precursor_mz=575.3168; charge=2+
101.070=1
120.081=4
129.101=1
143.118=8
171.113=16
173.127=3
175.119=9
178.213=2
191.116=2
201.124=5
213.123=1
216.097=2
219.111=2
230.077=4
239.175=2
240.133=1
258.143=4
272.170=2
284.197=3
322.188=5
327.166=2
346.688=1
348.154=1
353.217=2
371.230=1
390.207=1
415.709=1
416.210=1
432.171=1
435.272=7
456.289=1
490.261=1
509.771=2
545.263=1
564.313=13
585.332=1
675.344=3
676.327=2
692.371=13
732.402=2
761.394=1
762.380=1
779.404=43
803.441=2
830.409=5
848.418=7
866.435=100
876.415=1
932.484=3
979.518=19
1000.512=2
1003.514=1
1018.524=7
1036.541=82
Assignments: 175.119 = y1 +R, 322.188 = y2 +F, 435.272 = y3 +L, 564.313 = y4 +E, 692.371 = y5 +Q, 346.688 = y5(2+), 779.404 = y6 +S, 390.207 = y6(2+), 866.435 = y7 +S, 979.518 = y8 +L, 490.261 = y8(2+), 1036.541 = y9 +G, 171.113 = b2 +IG, 284.197 = b3 +L, 371.230 = b4 +S, 675.344 = y5-NH3, 761.394 = y6-H2O, 762.380 = y6-NH3, 848.418 = y7-H2O, 1018.524 = y9-H2O, 509.771 = y9-H2O(2+), 353.217 = b4-H2O, 143.118 = a2, 173.127 = internal-LS-CO, 201.124 = internal-LS, 216.097 = internal-SQ, 240.133 = internal-GLS-H2O, 258.143 = internal-GLS, 416.210 = internal-LSSQ, 432.171 = internal-SSQE, 101.070 = imm(Q), 120.081 = imm(F)
Candidates: {"IGLSSQELFR": "99%"}
Molecular formula: C51H84N14O16
Intensity explained: 90%
Bonds covered: 9 of 9

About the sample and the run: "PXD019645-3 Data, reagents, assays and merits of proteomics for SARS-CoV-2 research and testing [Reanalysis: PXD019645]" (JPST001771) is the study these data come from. Recorded for this sample: material: cells. Protein digestion was performed with trypsin. Acquisition instrument: Orbitrap Fusion Lumos.